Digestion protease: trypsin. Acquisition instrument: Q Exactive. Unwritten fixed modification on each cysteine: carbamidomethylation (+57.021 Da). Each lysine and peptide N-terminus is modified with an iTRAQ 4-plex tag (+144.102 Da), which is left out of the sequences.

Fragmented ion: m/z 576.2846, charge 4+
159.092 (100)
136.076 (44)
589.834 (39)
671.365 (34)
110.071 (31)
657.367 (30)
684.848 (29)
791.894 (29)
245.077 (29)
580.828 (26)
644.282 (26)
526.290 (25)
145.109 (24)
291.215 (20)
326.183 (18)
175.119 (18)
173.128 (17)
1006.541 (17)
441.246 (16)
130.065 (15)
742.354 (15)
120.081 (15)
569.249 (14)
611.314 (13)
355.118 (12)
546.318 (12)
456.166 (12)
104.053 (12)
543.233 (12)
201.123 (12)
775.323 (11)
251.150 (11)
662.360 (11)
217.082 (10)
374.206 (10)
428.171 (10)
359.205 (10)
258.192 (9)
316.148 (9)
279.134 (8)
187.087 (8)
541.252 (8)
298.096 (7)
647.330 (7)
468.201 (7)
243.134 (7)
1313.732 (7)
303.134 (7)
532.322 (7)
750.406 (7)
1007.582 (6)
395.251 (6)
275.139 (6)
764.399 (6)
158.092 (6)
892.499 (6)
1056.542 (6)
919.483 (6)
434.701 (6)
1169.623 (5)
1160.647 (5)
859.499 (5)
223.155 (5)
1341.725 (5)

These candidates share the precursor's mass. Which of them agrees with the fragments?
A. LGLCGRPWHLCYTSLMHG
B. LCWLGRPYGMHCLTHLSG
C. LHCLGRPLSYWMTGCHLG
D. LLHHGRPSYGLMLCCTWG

Chosen: C (LHCLGRPLSYWMTGCHLG).

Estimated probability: 0.99
Peak identities: imm(W) 159.092, imm(Y) 136.076, b9++ 589.834, b10++ 671.365, imm(H) 110.071, b9-H2O++ 580.828, y6+ 644.282, whole tag 145.109, y3+ 326.183, internal LS-CO 173.128, b6++ 441.246, internal GCH 355.118, b8++ 546.318, internal TGCH 456.166, imm(M) 104.053, y5+ 543.233, internal LS 201.123, y7+ 775.323, internal HL 251.150, b10-H2O++ 662.360, b1+ 258.192, internal HC 298.096, y4-H2O+ 468.201, a10+ 1313.732, b2+ 395.251, b11++ 764.399, b9-H2O+ 1160.647, internal HL-CO 223.155, b10+ 1341.725